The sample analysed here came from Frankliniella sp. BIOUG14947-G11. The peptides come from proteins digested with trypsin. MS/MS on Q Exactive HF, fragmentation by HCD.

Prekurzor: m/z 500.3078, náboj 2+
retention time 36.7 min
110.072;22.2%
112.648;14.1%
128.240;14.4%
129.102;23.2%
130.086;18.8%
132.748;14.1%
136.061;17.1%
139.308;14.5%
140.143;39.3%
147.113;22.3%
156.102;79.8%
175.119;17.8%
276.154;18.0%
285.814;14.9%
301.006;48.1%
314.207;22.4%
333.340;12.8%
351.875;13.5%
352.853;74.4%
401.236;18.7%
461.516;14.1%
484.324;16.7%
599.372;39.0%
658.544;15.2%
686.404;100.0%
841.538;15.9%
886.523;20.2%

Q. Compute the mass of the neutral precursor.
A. Result 998.601 Da; calc: (m/z − 1.00728) × 2.

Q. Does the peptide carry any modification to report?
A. Yes, it bears lactylation on K2.

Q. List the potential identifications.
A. LK(+72.02)SPLLEK - probable, 90%

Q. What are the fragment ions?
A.
129.102	y(1)-H2O
130.086	y(1)-NH3
147.113	y(1)
276.154	y(2)
314.207	b(2)
401.236	b(3)
599.372	y(5)
686.404	y(6)
886.523	y(7)

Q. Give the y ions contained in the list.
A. y1, y2, y5, y6 and y7.